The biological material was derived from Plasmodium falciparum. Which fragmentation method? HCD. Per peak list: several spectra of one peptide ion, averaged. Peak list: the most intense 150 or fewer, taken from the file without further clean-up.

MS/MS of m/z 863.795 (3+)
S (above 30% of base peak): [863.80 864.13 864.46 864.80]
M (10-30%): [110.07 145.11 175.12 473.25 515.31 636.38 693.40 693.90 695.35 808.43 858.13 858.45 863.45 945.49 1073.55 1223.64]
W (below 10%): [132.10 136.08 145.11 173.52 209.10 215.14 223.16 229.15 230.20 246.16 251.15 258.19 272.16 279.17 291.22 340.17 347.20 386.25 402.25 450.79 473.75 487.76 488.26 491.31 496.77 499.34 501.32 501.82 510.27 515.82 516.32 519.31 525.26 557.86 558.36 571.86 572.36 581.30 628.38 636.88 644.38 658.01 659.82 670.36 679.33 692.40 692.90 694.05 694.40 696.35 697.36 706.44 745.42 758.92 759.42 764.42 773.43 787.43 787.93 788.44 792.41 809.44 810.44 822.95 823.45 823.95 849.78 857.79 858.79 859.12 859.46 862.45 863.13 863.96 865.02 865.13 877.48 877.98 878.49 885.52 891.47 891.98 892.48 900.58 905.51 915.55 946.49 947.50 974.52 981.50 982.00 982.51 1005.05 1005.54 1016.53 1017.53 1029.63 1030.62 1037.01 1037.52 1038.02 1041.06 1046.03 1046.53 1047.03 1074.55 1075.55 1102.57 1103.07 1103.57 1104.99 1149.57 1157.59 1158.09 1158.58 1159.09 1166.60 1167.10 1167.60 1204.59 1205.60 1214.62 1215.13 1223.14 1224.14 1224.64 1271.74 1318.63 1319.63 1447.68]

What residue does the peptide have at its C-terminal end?
Residue: arginine (R).

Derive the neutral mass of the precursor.
The m/z less the proton mass (1.00728), all multiplied by 3, is 2588.363 Da.

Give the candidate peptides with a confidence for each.
- (itraq4)-IQLEK(itraq4)EIENMGAHLNAYTAR - firm

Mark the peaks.
110.07 imm. H | 136.08 imm. Y | 145.11 whole tag | 175.12 y_1 | 209.10 internal AH | 223.16 internal HL-CO | 230.20 a_1 | 246.16 y_2 | 251.15 internal HL | 258.19 b_1 | 347.20 y_3 | 386.25 b_2 | 402.25 internal EK(itraq4) | 450.79 b_5++ | 473.25 y_8++ | 473.75 y_8++ M+1 | 499.34 b_3 | 510.27 y_4 | 515.31 b_6++ | 515.82 b_6++ M+1 | 516.32 b_6++ M+2 | 571.86 b_7++ | 572.36 b_7++ M+1 | 581.30 y_5 | 628.38 b_4 | 636.38 b_8++ | 636.88 b_8++ M+1 | 644.38 internal LEK(itraq4)E | 659.82 y_12++ | 693.40 b_9++ | 693.90 b_9++ M+1 | 694.40 b_9++ M+2 | 695.35 y_6 | 696.35 y_6 M+1 | 697.36 y_6 M+2 | 758.92 b_10++ | 759.42 b_10++ M+1 | 787.43 b_11++ | 787.93 b_11++ M+1 | 788.44 b_11++ M+2 | 808.43 y_7 | 809.44 y_7 M+1 | 810.44 y_7 M+2 | 822.95 b_12++ | 823.45 b_12++ M+1 | 823.95 b_12++ M+2 | 857.79 precursor-H2O+++ | 858.13 precursor-NH3+++ | 858.45 precursor-NH3+++ M+1 | 858.79 precursor-NH3+++ M+2 | 859.12 precursor-NH3+++ M+3 | 863.80 precursor+++ | 864.13 precursor+++ M+1 | 864.46 precursor+++ M+2 | 864.80 precursor+++ M+3 | 891.47 b_13++ | 891.98 b_13++ M+1 | 892.48 b_13++ M+2 | 900.58 b_5 | 945.49 y_8 | 946.49 y_8 M+1 | 947.50 y_8 M+2 | 981.50 y_16++ | 982.00 y_16++ M+1 | 982.51 y_16++ M+2 | 1005.05 b_15++ | 1005.54 b_15++ M+1 | 1016.53 y_9 | 1017.53 y_9 M+1 | 1029.63 b_6 | 1030.62 b_6 M+1 | 1046.03 y_17++ | 1046.53 y_17++ M+1 | 1047.03 y_17++ M+2 | 1073.55 y_10 | 1074.55 y_10 M+1 | 1075.55 y_10 M+2 | 1102.57 y_18++ | 1103.07 y_18++ M+1 | 1103.57 y_18++ M+2 | 1157.59 y_19-H2O++ | 1158.09 y_19-NH3++ | 1158.58 y_19-NH3++ M+1 | 1159.09 y_19-NH3++ M+2 | 1166.60 y_19++ | 1167.10 y_19++ M+1 | 1167.60 y_19++ M+2 | 1204.59 y_11 | 1205.60 y_11 M+1 | 1271.74 b_8 | 1318.63 y_12 | 1319.63 y_12 M+1 | 1447.68 y_13

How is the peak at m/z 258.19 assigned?
That peak, m/z 258.19, is b_1: the first residue (I), charge 1+.

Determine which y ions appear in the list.
y1, y2, y3, y4, y5, y6, y7, y8, y9, y10, y11, y12, y13, y16, y17, y18 and y19.